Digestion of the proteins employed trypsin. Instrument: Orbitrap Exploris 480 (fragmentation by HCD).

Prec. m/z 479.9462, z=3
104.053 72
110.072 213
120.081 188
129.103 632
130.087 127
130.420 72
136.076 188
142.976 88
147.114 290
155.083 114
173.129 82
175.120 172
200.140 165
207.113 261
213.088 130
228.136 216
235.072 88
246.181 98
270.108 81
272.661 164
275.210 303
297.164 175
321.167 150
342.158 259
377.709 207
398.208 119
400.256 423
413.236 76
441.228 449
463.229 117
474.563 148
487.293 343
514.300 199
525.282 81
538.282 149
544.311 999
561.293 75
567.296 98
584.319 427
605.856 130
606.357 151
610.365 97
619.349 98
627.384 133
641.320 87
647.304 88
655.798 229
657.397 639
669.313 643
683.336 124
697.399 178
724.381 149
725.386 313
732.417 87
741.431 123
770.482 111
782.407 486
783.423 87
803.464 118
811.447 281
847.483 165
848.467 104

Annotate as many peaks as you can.
- 147.114: y(1)
- 246.181: y(2)
- 400.256: y(4)
- 514.300: y(5)
- 627.384: y(6)
- 741.431: y(7)
- 605.856: y(11)²⁺
- 228.136: b(2)
- 584.319: b(5)
- 697.399: b(6)
- 811.447: b(7)
- 129.103: y(1)-H2O
- 130.087: y(1)-NH3
- 610.365: y(6)-NH3
- 567.296: b(5)-NH3
- 200.140: a(2)
- 606.357: y(11)²⁺ iso1

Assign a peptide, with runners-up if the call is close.
NIRAELNINPGVK
Confidence in the match: high
Probable co-eluting peptide: FGHVPMILGPDKK, 3+, precursor 480.27. Ions: y(2) 275.210, b(3) 342.158, b(4) 441.228, y(4) 487.293, b(5) 538.282, y(5) 544.311, y(6) 657.397, y(7) 770.482, b(7) 782.407